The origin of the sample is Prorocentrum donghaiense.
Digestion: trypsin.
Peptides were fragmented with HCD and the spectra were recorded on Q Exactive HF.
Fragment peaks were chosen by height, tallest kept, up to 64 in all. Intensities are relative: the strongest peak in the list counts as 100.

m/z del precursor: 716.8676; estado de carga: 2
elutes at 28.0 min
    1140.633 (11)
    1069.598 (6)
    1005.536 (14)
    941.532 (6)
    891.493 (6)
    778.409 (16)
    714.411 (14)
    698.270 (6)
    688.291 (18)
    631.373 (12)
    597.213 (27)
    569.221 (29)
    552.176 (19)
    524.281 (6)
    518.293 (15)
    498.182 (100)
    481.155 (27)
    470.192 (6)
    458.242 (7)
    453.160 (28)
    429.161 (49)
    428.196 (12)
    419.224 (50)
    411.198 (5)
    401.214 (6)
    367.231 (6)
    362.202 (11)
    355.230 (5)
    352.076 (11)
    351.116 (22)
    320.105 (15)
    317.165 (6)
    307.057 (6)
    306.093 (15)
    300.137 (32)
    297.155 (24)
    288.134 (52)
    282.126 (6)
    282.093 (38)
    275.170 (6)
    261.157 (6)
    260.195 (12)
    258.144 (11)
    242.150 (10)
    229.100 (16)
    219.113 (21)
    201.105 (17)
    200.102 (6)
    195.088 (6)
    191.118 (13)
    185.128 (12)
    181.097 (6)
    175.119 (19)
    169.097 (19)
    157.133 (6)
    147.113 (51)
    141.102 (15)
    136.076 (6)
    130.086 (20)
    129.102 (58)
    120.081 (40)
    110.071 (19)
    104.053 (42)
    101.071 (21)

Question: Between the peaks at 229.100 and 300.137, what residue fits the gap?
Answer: For a gap of 71.037, the match is alanine (A), with residue mass 71.037.

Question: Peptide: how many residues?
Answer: It contains 13 residues.

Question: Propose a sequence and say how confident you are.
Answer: MPAQNIM(+15.99)LVGSQK - very high, 99%

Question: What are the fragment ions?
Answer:
ion	m/z
y1 +K	147.113
y2 +Q	275.170
y3 +S	362.202
y4 +G	419.224
y5 +V	518.293
y6 +L	631.373
y7 +M(+15.99)	778.409
y8 +I	891.493
y9 +N	1005.536
b2 +MP	229.100
b3 +A	300.137
b4 +Q	428.196
y1-H2O	129.102
y1-NH3	130.086
y2-NH3	258.144
y4-H2O	401.214
y7-CH4SO	714.411
y9-CH4SO	941.532
y10-CH4SO	1069.598
y11-CH4SO	1140.633
b3-H2O	282.126
a2	201.105
internal-PAQ	297.155
internal-PAQN	411.198
internal-PAQNI	524.281
imm(Q)	101.071
imm(M)	104.053

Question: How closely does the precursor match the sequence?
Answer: We calculate m/z 716.8680, so the error is -0.5 ppm.

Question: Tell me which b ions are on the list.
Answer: b2, b3 and b4.